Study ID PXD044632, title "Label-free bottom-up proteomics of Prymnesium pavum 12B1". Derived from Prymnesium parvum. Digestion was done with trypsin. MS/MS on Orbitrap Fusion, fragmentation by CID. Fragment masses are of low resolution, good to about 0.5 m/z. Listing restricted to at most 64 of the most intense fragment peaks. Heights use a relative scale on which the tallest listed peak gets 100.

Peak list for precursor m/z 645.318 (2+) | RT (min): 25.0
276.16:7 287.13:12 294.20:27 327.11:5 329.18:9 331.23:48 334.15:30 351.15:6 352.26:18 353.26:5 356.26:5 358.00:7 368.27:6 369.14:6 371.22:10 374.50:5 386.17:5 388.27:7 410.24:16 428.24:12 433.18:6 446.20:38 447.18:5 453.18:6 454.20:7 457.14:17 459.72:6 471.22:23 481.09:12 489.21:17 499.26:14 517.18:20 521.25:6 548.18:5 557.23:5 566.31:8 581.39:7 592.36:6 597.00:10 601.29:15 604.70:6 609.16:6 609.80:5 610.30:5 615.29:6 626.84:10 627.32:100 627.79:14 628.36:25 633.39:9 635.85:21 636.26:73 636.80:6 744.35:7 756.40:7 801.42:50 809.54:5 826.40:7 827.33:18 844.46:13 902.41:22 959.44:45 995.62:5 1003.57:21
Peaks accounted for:
b3	287.13
y3	331.23
b4-17	371.22
b4	388.27
y4-18	428.24
y4	446.20
y4 13C	447.18
b5-18	471.22
b5	489.21
y5-18	499.26
y5	517.18
y11(2+)	566.31
precursor-18(2+)	636.26
y7	744.35
b8-17	756.40
y8	801.42
b9-18	826.40
b9-17	827.33
b9	844.46
y9	902.41
b10	959.44
y10	1003.57
Proposed sequence: TGQTTGNLADPSK
P(correct): 0.99
Also possible: none
PTMs: none
Matched intensity: 49%
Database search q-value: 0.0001
Protein's organism: Prymnesium parvum
Stretches of unproven order: T1-G2, N7-L8, P11-K13